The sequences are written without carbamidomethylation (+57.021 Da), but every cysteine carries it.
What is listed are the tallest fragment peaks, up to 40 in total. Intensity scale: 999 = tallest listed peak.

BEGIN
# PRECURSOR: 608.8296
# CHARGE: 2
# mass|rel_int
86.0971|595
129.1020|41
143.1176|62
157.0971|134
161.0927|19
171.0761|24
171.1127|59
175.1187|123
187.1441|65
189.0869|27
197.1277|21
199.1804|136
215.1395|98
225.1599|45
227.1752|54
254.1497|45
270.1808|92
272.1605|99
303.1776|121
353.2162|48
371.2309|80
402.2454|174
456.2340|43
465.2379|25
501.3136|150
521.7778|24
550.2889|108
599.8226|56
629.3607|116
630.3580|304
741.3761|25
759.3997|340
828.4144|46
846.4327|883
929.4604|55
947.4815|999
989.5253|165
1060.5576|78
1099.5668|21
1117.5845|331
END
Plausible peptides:
* VGLTSEEVVQR, 99%
Modified residues: none; Formula: C51H89N15O19; Precursor error: -1.0 ppm; Matched intensity: 90%; Bonds covered: 10 of 10; From protein: Plasma membrane ATPase (SMACR_02399, A0A8S8ZI81); Residues: 88-98; Protein's organism: Sordaria macrospora; Observed mass: 1215.645 Da; Order not fixed by the main ion series: none
Fragment matches:
947.4815,y8
846.4327,y7
86.0971,imm L/I
759.3997,y6
1117.5845,y10
630.3580,y5
402.2454,y3
501.3136,y4
157.0971,b2
175.1187,y1
303.1776,y2
550.2889,y10-H2O++
272.1605,int(GLT)
215.1395,int(LT)
270.1808,b3
371.2309,b4
1060.5576,y9
187.1441,int(LT-CO)
143.1176,int(GL-CO)
171.1127,int(GL)
599.8226,p-H2O++
929.4604,y8-H2O
353.2162,b4-H2O
828.4144,y7-H2O
254.1497,int(GLT-H2O)
129.1020,a2
189.0869,int(TS)
465.2379,y8-H2O++
521.7778,y9-H2O++
171.0761,int(TS-H2O)
197.1277,int(LT-H2O)
1099.5668,y10-H2O
161.0927,int(TS-CO)

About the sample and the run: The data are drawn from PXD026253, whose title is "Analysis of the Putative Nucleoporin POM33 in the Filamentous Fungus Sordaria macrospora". The sample analysed here came from Sordaria macrospora. The proteins had been digested by trypsin. MS/MS acquired on Q Exactive HF. The peak lists were processed by MaxQuant, which moves fragments of known charge to their 1+ m/z.